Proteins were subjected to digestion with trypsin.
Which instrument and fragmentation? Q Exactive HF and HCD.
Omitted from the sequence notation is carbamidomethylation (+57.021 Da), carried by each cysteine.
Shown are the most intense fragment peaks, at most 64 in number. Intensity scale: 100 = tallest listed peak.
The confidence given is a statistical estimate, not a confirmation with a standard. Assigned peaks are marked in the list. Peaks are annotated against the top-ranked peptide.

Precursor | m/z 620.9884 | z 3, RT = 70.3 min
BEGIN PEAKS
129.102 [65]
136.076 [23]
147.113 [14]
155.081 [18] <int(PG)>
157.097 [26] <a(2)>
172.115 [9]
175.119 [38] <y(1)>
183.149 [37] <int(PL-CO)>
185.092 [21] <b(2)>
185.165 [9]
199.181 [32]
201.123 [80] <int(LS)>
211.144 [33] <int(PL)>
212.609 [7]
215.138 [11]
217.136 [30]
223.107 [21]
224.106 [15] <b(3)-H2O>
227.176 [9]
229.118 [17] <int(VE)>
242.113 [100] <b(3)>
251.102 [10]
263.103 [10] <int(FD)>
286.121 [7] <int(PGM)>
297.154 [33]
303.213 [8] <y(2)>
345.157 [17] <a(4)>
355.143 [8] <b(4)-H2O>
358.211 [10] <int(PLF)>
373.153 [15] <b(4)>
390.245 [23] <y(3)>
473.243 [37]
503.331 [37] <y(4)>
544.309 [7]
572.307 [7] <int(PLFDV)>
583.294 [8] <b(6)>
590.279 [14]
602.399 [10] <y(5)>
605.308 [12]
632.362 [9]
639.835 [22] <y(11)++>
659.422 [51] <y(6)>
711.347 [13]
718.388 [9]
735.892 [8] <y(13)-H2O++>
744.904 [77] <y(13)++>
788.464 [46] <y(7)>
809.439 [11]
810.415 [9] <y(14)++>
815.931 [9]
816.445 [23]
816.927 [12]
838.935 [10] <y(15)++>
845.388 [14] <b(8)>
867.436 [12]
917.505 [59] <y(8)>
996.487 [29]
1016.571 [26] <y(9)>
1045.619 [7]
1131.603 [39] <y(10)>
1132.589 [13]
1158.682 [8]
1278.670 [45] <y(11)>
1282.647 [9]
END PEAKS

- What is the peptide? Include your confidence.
  * SPGMPLFDVEEGVLSKR (prob. 0.99)

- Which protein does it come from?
  Cardiomyopathy-associated protein 5 (Cmya5, Q70KF4), residues 2830 to 2846.

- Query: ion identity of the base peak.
  The signal at m/z 242.113 corresponds to b(3), namely the first 3 residues (SPG), charge 1+.

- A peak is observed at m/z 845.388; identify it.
  The identity of the m/z 845.388 peak is b(8): the first 8 residues (SPGMPLFD), charge 1+.